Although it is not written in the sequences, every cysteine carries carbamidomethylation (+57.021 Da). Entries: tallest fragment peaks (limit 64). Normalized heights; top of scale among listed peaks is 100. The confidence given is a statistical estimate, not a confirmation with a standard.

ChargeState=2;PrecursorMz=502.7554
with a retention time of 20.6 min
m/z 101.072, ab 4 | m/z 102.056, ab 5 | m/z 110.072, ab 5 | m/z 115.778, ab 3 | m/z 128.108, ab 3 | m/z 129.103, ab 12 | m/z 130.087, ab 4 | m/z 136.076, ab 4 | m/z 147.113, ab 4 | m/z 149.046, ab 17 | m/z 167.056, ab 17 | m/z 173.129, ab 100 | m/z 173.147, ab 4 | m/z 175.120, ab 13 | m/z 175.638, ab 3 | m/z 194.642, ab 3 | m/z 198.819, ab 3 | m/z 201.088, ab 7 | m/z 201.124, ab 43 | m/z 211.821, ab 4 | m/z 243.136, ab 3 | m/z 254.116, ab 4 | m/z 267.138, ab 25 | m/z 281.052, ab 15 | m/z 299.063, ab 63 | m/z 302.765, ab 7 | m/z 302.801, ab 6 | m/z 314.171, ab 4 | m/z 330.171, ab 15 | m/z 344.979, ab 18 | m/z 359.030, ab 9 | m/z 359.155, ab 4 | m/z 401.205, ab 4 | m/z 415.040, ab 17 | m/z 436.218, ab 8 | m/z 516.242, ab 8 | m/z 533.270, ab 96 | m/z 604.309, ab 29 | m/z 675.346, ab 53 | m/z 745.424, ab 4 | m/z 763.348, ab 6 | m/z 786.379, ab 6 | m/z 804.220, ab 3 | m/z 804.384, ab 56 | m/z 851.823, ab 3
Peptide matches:
#1 SLEAAPSSSR 99%
Modifications: none
Calculated monoisotopic mass: 1003.4934 Da
Specificity: one end was not made by the enzyme
Annotation: imm(E) (102.056) | a2 (173.129) | y1 (175.120) | internal-EA (201.088) | b2 (201.124) | internal-LE (243.136) | y5^2+ (267.138) | internal-LEA (314.171) | b3 (330.171) | internal-PSSS (359.155) | b4 (401.205) | y4 (436.218) | y5-17 (516.242) | y5 (533.270) | y6 (604.309) | y7 (675.346) | y8-18 (786.379) | y8 (804.384)

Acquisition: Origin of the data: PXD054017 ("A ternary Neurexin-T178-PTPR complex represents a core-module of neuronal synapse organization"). Species listed for the study: Mus musculus and Rattus norvegicus. Digestion was done with trypsin. Fragmentation = HCD.